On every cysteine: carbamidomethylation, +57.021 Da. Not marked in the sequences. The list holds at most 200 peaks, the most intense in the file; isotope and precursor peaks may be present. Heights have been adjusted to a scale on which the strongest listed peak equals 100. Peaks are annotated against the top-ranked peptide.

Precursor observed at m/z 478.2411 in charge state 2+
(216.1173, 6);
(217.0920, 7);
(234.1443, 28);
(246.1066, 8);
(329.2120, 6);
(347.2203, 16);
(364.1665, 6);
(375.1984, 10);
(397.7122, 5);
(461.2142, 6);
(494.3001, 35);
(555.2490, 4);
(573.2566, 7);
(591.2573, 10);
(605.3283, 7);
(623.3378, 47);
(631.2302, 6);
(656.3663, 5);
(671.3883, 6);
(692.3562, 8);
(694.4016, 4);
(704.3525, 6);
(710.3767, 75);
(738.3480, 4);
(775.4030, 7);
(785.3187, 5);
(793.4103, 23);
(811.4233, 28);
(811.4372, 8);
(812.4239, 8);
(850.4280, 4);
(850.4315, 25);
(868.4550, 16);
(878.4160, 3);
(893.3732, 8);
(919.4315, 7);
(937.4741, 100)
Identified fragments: 234.1443 (y2), 494.3001 (y4), 623.3378 (y5), 710.3767 (y6), 811.4233 (y7), 868.4550 (y8), 246.1066 (b3), 329.2120 (y3-H2O), 605.3283 (y5-H2O), 692.3562 (y6-H2O), 793.4103 (y7-H2O), 850.4315 (y8-H2O), 812.4239 (y7 13C)
Match: SGTSEFLSK
Est. probability: 99%
PTMs: none
Elemental formula: C41H66N10O16
Calculated mass: 954.4658 Da
Mass error: +1.9 ppm
Share of listed intensity explained: 56%
Bond coverage: 6 of 8
Neutral mass: 954.468 Da
Residues whose order the peaks leave open: F6-L7, S8-K9

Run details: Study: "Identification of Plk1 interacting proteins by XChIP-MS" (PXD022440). The biological source of the sample is Xenopus laevis. Conditions of this sample: material: chromatin immunoprecipitate from sperm nuclei replicated in egg extract; extract: formaldehyde cross-linked chromatin immunoprecipitation, in-gel tryptic digest. Proteins were cut into peptides with trypsin. Source instrument: TripleTOF 4600.